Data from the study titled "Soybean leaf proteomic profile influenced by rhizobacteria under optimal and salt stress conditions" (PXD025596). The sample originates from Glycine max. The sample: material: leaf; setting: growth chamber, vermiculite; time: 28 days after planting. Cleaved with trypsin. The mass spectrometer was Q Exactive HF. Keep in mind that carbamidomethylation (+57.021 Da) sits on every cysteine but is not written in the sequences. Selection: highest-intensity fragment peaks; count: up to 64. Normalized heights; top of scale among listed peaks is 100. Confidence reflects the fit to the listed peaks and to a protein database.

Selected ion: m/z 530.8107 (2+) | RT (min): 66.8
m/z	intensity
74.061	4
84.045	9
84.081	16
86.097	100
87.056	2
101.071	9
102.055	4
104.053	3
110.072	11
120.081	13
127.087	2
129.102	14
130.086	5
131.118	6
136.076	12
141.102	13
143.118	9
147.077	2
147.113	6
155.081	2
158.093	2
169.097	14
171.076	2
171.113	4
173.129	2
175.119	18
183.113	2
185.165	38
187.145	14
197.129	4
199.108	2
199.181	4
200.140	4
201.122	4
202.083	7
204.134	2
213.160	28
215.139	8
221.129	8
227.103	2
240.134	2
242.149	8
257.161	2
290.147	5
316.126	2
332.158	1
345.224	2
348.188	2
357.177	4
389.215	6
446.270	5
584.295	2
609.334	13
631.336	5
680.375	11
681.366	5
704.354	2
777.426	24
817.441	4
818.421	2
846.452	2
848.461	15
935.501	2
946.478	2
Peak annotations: y1 +R at 175.12, y3 +AV at 345.22, y4 +T at 446.27, y5 +Y at 609.33, y6 +A at 680.38, y7 +P at 777.43, y7 2+ at 389.22, y8 +A at 848.46, b2 +LV at 213.16, y1-NH3 at 158.09, y2-NH3 at 257.16, a2 at 185.17, internal AP-CO at 141.10, internal VA-CO at 143.12, internal AP at 169.10, internal VA at 171.11, internal APA at 240.13, internal PAY at 332.16, T immonium at 74.06, L/I immonium at 86.10, Y immonium at 136.08
Call: LVAPAYTAVR (near certain)
Formula: C49H81N13O13
Theoretical neutral mass: 1059.6077 Da
Error: -0.8 ppm
Share of listed intensity explained: 60%
Bonds covered: 7 of 9
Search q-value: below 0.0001
Protein's organism: Glycine max
Precursor neutral mass: 1059.607 Da